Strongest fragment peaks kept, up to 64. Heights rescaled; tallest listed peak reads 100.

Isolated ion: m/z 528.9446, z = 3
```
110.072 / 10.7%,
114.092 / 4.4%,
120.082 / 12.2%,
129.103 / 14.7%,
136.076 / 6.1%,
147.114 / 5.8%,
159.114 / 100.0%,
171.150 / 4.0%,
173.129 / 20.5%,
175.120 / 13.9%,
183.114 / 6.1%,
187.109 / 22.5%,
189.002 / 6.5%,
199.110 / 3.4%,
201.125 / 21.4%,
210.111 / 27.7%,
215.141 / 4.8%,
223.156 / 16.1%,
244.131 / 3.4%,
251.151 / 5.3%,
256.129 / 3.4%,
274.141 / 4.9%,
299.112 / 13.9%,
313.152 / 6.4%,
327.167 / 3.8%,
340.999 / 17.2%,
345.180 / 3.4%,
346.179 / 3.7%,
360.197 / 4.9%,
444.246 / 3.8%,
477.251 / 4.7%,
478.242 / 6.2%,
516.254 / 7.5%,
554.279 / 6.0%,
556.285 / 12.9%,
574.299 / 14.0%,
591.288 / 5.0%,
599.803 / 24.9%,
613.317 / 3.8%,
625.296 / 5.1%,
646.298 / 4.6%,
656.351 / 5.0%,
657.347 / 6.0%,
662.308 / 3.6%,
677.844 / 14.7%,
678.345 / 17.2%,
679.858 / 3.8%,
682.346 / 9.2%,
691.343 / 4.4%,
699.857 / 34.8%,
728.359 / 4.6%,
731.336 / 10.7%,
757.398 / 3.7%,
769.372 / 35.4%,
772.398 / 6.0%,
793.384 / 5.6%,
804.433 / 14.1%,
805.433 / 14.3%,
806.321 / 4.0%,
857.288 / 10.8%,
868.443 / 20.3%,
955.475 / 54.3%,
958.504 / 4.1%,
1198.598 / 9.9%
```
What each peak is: 159.114 (a2), 955.475 (y8), 769.372 (y6), 699.857 (y13++), 599.803 (y11++), 187.109 (b2), 201.125 (internal SL), 173.129 (internal SL-CO), 868.443 (y7), 175.120 (y1), 556.285 (y10++), 110.072 (imm H), 1198.598 (y11), 682.346 (y5), 478.242 (y8++), 183.114 (internal SL-H2O), 554.279 (y4), 656.351 (y12++), 591.288 (y11-NH3++), 274.141 (b3), 691.343 (y13-NH3++), 256.129 (b3-H2O), 244.131 (internal SGV), 345.180 (internal SLSG)
Putative peptide: SVSLSGVSVSQNQHR
How sure: near certain, 99%
Also possible: nothing close
Modifications: none; Monoisotopic mass: 1583.8016 Da; Cleavages seen: 10 of 14; From protein: ATP-dependent zinc metalloprotease YME1L1 (YME1L1, Q96TA2); Residues: 30-44; Organism: Homo sapiens; Order taken from the database: S1-V2, G6-V7, N12-H14

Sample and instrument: Sample species: Homo sapiens. Precursors were fragmented using HCD.